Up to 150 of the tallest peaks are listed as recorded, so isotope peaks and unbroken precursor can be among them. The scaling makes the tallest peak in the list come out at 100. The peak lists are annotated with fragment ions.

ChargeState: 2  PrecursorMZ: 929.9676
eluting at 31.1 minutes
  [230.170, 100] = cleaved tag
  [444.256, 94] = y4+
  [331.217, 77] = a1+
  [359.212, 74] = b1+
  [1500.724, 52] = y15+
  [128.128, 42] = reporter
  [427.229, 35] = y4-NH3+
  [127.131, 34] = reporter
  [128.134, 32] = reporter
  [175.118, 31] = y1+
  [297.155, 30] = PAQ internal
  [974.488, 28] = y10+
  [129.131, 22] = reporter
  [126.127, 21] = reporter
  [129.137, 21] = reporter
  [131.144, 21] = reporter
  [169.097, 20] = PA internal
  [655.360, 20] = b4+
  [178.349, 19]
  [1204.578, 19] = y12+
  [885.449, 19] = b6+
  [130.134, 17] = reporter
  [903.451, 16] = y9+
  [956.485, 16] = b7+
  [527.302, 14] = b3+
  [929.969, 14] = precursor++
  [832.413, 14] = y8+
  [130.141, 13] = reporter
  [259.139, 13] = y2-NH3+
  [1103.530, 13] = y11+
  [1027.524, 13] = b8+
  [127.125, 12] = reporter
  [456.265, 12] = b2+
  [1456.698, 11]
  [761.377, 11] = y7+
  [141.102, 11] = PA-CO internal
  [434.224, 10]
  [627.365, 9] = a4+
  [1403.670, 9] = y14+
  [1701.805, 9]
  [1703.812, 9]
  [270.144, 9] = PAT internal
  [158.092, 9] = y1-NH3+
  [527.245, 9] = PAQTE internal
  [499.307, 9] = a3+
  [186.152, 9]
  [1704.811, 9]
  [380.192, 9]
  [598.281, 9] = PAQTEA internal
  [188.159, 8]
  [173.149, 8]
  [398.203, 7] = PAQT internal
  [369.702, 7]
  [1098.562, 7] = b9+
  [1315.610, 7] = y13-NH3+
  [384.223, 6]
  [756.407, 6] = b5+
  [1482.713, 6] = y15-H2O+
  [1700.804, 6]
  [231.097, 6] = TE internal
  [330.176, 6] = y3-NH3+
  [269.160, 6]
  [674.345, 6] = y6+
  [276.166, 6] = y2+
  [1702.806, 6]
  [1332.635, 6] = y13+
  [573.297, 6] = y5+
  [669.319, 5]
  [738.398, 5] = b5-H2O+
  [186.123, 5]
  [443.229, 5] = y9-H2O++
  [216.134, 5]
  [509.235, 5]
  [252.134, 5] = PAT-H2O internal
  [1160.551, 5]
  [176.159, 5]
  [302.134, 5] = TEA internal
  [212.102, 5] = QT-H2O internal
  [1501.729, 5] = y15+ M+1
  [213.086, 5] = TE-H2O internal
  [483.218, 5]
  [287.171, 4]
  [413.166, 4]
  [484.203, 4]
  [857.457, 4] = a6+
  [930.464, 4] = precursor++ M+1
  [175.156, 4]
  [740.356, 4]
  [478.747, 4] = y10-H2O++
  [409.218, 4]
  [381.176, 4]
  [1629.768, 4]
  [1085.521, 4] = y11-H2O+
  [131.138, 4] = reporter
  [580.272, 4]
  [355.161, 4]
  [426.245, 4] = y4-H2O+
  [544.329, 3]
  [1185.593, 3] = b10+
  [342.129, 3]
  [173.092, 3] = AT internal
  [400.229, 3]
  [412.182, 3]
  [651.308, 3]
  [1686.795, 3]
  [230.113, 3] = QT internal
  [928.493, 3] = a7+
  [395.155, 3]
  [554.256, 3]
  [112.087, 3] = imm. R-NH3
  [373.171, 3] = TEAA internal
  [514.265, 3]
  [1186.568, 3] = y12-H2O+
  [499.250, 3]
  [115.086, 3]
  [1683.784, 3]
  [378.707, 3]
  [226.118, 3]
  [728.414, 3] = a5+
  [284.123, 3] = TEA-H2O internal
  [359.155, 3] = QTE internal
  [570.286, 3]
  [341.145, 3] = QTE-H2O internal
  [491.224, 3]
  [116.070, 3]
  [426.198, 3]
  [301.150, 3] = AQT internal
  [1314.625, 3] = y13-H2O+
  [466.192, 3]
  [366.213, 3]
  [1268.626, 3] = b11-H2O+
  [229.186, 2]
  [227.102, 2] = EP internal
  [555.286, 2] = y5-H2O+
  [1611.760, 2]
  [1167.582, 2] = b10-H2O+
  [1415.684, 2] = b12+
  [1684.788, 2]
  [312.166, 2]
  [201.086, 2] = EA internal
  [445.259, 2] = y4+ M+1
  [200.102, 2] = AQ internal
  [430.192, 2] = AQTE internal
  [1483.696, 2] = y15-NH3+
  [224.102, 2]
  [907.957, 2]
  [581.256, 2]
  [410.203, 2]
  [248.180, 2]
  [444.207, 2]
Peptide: [TMT6plex]-EPAQTEAAASTEPATR
Assignment confidence: 0.99
Mods: a TMT 6/10/11-plex tag on the N-terminus
Chemical formula: C74[13C]4H128N21[15N]O30
Calculated monoisotopic mass: 1857.9271 Da
Mass error: -3.5 ppm
Intensity explained: 81%
Backbone bonds with an ion: 14 of 15
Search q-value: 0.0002
Protein's organism: Homo sapiens
Precursor neutral mass: 1857.921 Da
Order taken from the database: P13-A14

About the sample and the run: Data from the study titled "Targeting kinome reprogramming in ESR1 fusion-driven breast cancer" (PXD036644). The study's record names Homo sapiens and Mus musculus. Sample details: material: patient-derived xenograft tumor; clinical group: ER-positive breast cancer; fraction: 04. Cleaved with trypsin. Setup: LTQ Orbitrap, HCD.